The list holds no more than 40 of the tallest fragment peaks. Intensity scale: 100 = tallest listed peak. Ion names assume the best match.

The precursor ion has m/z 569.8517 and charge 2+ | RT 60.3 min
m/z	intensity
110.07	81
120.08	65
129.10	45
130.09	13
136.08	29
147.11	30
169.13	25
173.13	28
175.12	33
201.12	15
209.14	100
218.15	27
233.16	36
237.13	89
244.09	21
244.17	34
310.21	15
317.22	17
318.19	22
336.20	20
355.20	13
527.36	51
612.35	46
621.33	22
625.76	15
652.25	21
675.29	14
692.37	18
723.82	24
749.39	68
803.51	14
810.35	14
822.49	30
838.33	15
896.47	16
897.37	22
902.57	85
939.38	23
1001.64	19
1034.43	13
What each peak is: 209.14 [a2] | 237.13 [b2] | 902.57 [y8] | 110.07 [Imm-H] | 527.36 [y5] | 612.35 [b5] | 129.10 [y1-H2O] | 147.11 [y1] | 822.49 [b7] | 136.08 [Imm-Y] | 218.15 [y2] | 318.19 [b3-H2O] | 336.20 [b3] | 1001.64 [y9] | 317.22 [y3] | 310.21 [int PLV] | 201.12 [y2-NH3] | 803.51 [y7] | 130.09 [y1-NH3] | 355.20 [b6^2]
ID: HVVLYPLVAK
Certainty: 99%
Modified residues: none | Formula: C56H91N13O12 | Precursor error: -1.9 ppm | Matched intensity: 59% | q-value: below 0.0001 | Taxon: Homo sapiens | Stretches of unproven order: L4-Y5

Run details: The sample derives from Homo sapiens. Experimental condition: material: retinal pigment epithelium, organelle-enriched fraction; clinical group: no AMD (Minnesota Grading System stage 1). Enzyme used for proteolysis: trypsin. MS/MS acquired on Orbitrap Fusion Lumos.